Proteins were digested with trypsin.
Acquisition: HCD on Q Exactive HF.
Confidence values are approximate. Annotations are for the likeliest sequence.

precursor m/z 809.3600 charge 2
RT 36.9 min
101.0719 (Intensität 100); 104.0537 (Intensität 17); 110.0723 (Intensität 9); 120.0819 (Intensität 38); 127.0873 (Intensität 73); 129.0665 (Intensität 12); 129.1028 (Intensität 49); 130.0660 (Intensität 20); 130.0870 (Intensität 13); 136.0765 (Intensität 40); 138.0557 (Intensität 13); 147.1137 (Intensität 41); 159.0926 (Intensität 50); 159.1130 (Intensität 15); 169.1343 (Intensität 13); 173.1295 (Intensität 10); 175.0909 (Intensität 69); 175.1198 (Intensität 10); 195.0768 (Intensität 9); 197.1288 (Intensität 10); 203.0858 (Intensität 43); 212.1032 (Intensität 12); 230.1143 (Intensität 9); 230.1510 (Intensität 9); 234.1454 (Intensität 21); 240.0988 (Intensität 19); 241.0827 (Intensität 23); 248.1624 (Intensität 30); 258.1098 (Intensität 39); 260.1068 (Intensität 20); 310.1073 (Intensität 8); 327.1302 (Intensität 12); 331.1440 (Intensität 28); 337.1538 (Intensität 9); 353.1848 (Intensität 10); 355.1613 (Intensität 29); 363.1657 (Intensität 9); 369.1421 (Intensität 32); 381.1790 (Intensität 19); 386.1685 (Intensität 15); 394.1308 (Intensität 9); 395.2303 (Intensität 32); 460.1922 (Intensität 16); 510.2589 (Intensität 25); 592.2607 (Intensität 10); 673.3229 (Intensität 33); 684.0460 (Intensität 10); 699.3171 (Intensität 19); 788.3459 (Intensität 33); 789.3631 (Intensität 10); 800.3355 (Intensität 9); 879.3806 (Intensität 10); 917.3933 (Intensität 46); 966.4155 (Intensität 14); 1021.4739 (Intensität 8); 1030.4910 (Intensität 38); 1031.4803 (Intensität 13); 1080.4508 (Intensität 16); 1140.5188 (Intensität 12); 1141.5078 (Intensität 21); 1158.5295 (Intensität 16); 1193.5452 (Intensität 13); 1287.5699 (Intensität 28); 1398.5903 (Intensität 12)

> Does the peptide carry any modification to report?
Yes. Present: deamidation on N8.

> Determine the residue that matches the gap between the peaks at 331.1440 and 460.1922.
The two peaks differ by 129.0482; this matches glutamate (E), residue mass 129.0426.

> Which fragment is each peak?
* 101.0719 = imm Q
* 104.0537 = imm M
* 120.0819 = imm F
* 129.1028 = y1-H2O
* 130.0870 = y1-NH3
* 136.0765 = imm Y
* 147.1137 = y1
* 175.0909 = a2
* 203.0858 = b2
* 230.1143 = internal QE-CO
* 230.1510 = y2-H2O
* 240.0988 = internal QE-H2O
* 248.1624 = y2
* 258.1098 = internal QE
* 260.1068 = internal MQ
* 331.1440 = b3
* 386.1685 = y6-NH3++
* 395.2303 = y3
* 460.1922 = b4
* 510.2589 = y4
* 673.3229 = y5
* 699.3171 = y11-H2O++
* 788.3459 = y6
* 917.3933 = y7
* 1030.4910 = y8
* 1140.5188 = y9-H2O
* 1141.5078 = y9-NH3
* 1158.5295 = y9
* 1287.5699 = y10
* 1398.5903 = y11-NH3

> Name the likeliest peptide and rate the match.
AMQEQLEN[+0.9840]YDFTK
Confidence in the match: 0.99

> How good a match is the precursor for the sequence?
The error is +1.6 ppm, given a calculated m/z of 809.3587.

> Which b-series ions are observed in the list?
b2, b3 and b4.